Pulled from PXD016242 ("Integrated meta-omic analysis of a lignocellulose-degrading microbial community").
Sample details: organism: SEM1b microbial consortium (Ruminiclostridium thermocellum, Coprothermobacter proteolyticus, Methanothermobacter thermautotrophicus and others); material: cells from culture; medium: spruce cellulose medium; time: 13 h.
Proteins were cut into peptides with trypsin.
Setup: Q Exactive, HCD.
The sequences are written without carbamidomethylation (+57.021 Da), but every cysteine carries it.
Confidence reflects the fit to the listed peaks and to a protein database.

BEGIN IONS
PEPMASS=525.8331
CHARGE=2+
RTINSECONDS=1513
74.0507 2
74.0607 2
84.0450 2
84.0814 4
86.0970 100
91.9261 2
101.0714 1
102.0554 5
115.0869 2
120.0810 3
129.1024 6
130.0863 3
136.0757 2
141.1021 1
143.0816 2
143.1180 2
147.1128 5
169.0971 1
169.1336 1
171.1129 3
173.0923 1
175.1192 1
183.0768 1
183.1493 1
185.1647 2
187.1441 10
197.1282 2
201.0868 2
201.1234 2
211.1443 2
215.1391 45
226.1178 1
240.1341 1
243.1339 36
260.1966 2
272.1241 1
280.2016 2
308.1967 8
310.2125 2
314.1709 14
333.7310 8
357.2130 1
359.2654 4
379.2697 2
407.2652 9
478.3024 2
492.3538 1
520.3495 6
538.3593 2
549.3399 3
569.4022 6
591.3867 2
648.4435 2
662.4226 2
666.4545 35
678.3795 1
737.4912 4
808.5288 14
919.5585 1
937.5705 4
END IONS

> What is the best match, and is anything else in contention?
* IEAAPPIVLK 99%

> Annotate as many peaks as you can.
84.05,immonium E-H2O
84.08,immonium K-NH3
86.10,immonium L/I
102.06,immonium E
115.09,internal AA-CO
129.10,y1-H2O
130.09,y1-NH3
141.10,internal AP-CO
143.08,internal AA
147.11,y1
169.10,internal AP
173.09,internal EA-CO
183.08,internal EA-H2O
183.15,internal PI-CO
201.09,internal EA
211.14,internal PI
215.14,a2
240.13,internal AAP
243.13,b2
260.20,y2
272.12,internal EAA
308.20,internal PPI
310.21,internal PIV
314.17,b3
333.73,y6²⁺
359.27,y3
407.27,internal PPIV
520.35,internal PPIVL
569.40,y5
666.45,y6
737.49,y7
808.53,y8
919.56,y9-H2O
937.57,y9

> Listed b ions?
b2 and b3.